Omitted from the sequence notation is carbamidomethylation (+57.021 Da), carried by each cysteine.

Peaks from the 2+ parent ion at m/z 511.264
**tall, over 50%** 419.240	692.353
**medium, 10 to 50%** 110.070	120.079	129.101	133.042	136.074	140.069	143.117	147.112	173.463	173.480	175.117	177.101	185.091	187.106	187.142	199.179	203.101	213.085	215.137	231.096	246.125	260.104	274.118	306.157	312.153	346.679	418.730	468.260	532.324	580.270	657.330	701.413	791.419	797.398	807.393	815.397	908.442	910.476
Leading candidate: ETVCILMR
P(correct): 99%
PTMs: only the fixed ones | Calculated monoisotopic mass: 1020.5096 Da | Bonds covered: 6 of 7 | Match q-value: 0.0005 | Residues the ladder does not order: E1-T2
Interpreted peaks:
133.042  immonium C(cam)
175.117  y1
203.101  a2
213.085  b2-H2O
231.096  b2
246.125  internal CI-CO
260.104  internal VC
274.118  internal CI
306.157  y2
312.153  b3-H2O
346.679  y5^2
419.240  y3
532.324  y4
692.353  y5
791.419  y6

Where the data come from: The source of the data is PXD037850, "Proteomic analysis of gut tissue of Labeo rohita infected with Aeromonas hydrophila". The material is from Labeo rohita. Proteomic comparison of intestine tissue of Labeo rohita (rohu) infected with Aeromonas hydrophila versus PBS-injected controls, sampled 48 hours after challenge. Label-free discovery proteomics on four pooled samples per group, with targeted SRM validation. SDS lysis, FASP trypsin digestion, C18 tip cleanup; 1 ug peptides on Easy-nLC 1200 with Orbitrap Fusion, 120 min gradient, DDA, label-free quantification. Experimental condition: material: intestine tissue; treatment: vehicle (PBS injection); time: 48 hours post infection. Digestion enzyme: trypsin. The peptide ions were fragmented by HCD; the mass spectrometer was Orbitrap Fusion.